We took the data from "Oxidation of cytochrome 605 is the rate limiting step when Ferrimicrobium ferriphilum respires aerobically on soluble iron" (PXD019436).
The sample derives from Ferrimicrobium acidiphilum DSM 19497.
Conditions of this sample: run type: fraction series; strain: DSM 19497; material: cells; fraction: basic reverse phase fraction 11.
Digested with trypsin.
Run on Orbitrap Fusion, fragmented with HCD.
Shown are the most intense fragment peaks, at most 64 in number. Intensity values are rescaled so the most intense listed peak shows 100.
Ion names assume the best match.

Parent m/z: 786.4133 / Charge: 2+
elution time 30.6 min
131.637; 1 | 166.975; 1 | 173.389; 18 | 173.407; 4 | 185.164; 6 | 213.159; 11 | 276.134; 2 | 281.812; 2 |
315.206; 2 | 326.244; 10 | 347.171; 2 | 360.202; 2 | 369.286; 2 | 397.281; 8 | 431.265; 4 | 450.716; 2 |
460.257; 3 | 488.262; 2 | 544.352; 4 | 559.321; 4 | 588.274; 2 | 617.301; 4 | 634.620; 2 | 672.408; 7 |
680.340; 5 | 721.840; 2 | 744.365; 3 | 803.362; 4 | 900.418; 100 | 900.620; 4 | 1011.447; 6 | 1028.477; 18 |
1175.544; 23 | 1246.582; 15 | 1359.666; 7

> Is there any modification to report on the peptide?
No, there is none to report.

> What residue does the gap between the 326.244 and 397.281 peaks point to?
Difference 71.037, in line with alanine (A) (residue mass 71.037).

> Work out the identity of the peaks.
{"360.202": "y4", "488.262": "y6", "617.301": "y7", "803.362": "y9", "900.418": "y10", "450.716": "y10^2", "1028.477": "y11", "1175.544": "y12", "588.274": "y12^2", "1246.582": "y13", "1359.666": "y14", "680.340": "y14^2", "213.159": "b2", "326.244": "b3", "397.281": "b4", "544.352": "b5", "672.408": "b6", "1011.447": "y11-NH3", "185.164": "a2", "369.286": "a4", "276.134": "internal-FQ", "347.171": "internal-AFQ", "460.257": "internal-LAFQ"}

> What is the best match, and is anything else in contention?
VILAFQPGEEGAGGAR
P(correct): 99%

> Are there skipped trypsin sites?
There are none.

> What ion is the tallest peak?
The identity of the m/z 900.418 peak is y10: the last 10 residues (PGEEGAGGAR), charge 1+.

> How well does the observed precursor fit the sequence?
From the calculated m/z, 786.4125, an error of +1.1 ppm follows.

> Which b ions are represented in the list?
b2, b3, b4, b5 and b6.